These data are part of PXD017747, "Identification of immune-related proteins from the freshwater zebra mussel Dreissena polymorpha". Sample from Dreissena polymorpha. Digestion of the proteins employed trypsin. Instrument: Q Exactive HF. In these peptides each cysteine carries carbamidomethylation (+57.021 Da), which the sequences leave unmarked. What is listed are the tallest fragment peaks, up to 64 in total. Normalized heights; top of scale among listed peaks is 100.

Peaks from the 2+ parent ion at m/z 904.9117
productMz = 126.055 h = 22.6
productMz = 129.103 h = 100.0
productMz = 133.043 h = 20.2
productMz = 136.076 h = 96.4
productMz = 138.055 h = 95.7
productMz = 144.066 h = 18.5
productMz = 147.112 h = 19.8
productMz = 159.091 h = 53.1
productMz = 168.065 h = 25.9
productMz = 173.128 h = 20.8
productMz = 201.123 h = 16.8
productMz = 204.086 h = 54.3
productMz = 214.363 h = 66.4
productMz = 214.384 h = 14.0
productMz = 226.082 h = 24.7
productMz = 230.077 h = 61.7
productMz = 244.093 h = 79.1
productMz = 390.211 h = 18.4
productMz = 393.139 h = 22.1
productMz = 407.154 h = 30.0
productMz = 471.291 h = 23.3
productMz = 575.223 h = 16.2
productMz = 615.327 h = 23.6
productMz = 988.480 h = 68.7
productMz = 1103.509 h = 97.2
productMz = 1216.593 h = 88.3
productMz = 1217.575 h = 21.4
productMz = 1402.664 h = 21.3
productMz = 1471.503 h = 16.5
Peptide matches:
1. ENYWIDCGRPGAGWK (confidence 0.99)
Modifications: only the fixed ones
Chemical formula: C81H113N23O23S
Calculated monoisotopic mass: 1807.8100 Da
Precursor mass error: -0.7 ppm
Share of listed intensity explained: 61%
Bonds covered: 8 of 14
Organism: Dreissena polymorpha
Assignments:
productMz = 126.055 h = 22.6 ion = n/a
productMz = 129.103 h = 100.0 ion = y1-H2O
productMz = 133.043 h = 20.2 ion = imm. C(cam)
productMz = 136.076 h = 96.4 ion = imm. Y
productMz = 138.055 h = 95.7 ion = n/a
productMz = 144.066 h = 18.5 ion = n/a
productMz = 147.112 h = 19.8 ion = y1
productMz = 159.091 h = 53.1 ion = imm. W
productMz = 168.065 h = 25.9 ion = n/a
productMz = 173.128 h = 20.8 ion = n/a
productMz = 201.123 h = 16.8 ion = n/a
productMz = 204.086 h = 54.3 ion = n/a
productMz = 214.363 h = 66.4 ion = n/a
productMz = 214.384 h = 14.0 ion = n/a
productMz = 226.082 h = 24.7 ion = b2-H2O
productMz = 230.077 h = 61.7 ion = n/a
productMz = 244.093 h = 79.1 ion = b2
productMz = 390.211 h = 18.4 ion = y3
productMz = 393.139 h = 22.1 ion = n/a
productMz = 407.154 h = 30.0 ion = b3
productMz = 471.291 h = 23.3 ion = n/a
productMz = 575.223 h = 16.2 ion = b4-H2O
productMz = 615.327 h = 23.6 ion = y6
productMz = 988.480 h = 68.7 ion = y9
productMz = 1103.509 h = 97.2 ion = y10
productMz = 1216.593 h = 88.3 ion = y11
productMz = 1217.575 h = 21.4 ion = n/a
productMz = 1402.664 h = 21.3 ion = y12
productMz = 1471.503 h = 16.5 ion = n/a